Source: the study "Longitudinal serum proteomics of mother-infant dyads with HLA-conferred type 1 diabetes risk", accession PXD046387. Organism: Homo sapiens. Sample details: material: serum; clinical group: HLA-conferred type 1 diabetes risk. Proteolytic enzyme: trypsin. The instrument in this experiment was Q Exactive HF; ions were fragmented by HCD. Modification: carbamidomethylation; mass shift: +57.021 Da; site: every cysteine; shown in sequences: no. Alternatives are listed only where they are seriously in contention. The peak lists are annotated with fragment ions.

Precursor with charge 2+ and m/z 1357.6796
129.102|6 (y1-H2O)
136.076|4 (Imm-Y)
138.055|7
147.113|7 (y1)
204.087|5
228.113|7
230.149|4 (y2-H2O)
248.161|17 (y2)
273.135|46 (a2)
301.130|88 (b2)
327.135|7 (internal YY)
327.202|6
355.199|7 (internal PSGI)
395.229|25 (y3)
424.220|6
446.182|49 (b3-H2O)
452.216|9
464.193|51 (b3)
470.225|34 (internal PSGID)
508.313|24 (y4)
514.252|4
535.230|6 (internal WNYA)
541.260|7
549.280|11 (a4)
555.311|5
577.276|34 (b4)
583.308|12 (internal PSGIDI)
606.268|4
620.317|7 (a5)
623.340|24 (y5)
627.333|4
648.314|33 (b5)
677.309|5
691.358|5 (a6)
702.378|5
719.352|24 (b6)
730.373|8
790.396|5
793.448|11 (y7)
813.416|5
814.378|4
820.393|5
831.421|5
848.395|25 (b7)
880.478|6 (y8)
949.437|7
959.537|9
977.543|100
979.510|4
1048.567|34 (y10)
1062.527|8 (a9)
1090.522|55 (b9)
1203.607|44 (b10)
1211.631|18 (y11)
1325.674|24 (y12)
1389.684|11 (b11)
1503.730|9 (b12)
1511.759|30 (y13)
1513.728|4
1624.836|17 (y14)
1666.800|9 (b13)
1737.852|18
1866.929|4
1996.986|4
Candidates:
#1 HYYIAAEEIIWNYAPSGIDIFTK, probability 99%
Molecular formula: C130H184N28O36; Monoisotopic mass: 2713.3428 Da; Explained intensity: 76%; Order not fixed by the main ion series: H1-Y2, E8-I9, A14-P15, G17-I18